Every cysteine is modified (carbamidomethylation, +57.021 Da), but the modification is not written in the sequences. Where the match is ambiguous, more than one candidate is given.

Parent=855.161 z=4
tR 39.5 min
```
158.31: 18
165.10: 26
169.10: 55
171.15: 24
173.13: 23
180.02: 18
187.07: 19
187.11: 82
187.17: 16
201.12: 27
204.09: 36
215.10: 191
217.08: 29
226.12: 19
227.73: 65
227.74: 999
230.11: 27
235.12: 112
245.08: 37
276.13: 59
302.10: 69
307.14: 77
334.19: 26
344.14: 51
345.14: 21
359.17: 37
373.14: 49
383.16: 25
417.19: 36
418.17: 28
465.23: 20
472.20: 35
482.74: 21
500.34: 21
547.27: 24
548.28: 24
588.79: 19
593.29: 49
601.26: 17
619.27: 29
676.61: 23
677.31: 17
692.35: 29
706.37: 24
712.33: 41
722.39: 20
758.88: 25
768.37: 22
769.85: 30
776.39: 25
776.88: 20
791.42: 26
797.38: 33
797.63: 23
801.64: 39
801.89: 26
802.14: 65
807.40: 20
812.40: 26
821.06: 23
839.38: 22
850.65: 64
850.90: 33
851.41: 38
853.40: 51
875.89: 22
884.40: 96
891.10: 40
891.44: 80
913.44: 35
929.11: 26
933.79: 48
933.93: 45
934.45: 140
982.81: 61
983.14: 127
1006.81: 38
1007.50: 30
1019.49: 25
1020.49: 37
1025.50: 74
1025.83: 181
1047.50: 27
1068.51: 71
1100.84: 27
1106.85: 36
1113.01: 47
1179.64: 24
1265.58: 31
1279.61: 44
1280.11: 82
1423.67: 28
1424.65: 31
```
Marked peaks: 307.14 = y2 | 548.28 = y4 | 812.40 = y6 | 913.44 = y7 | 1265.58 = y11 | 1423.67 = y13 | 712.33 = y13 2+ | 769.85 = y14 2+ | 884.40 = y16 2+ | 933.93 = y17 2+ | 1047.50 = y19 2+ | 1113.01 = y20 2+ | 821.06 = y22 3+ | 1279.61 = y23 2+ | 853.40 = y23 3+ | 891.10 = y24 3+ | 933.79 = y25 3+ | 982.81 = y26 3+ | 1025.50 = y28 3+ | 1068.51 = y29 3+ | 801.64 = y29 4+ | 1106.85 = y30 3+ | 215.10 = b2 | 344.14 = b3 | 472.20 = b5 | 619.27 = b6 | 776.39 = b14 2+ | 417.19 = y3-H2O | 418.17 = y3-NH3 | 875.89 = y16-NH3 2+ | 383.16 = b4-H2O | 601.26 = b6-H2O | 588.79 = b11-NH3 2+ | 187.11 = a2 | 850.65 = prec-H2O 4+ | 850.90 = prec-NH3 4+ | 230.11 = internal TGA | 276.13 = internal GAF | 302.10 = internal DEG | 334.19 = internal PHV | 345.14 = internal TQD | 359.17 = internal VMQ | 373.14 = internal DEGA | 465.23 = internal PHVM | 593.29 = internal PHVMQ | 692.35 = internal PHVMQV | 801.89 = y29 4+ 13C | 802.14 = y29 4+ 13C2 | 891.44 = y24 3+ 13C | 983.14 = y26 3+ 13C | 1025.83 = y28 3+ 13C | 1280.11 = y23 2+ 13C
Top hit: VDEGAFQLPHVMQVVTQDGTGASHTTYLQCK, probability 99%
Elemental formula: C147H229N41O49S2 | Calculated monoisotopic mass: 3416.6129 Da | Explained intensity: 53% | Bonds covered: 19 of 30 | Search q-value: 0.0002

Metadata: Protein digestion was performed with trypsin. Fragmentation type: HCD.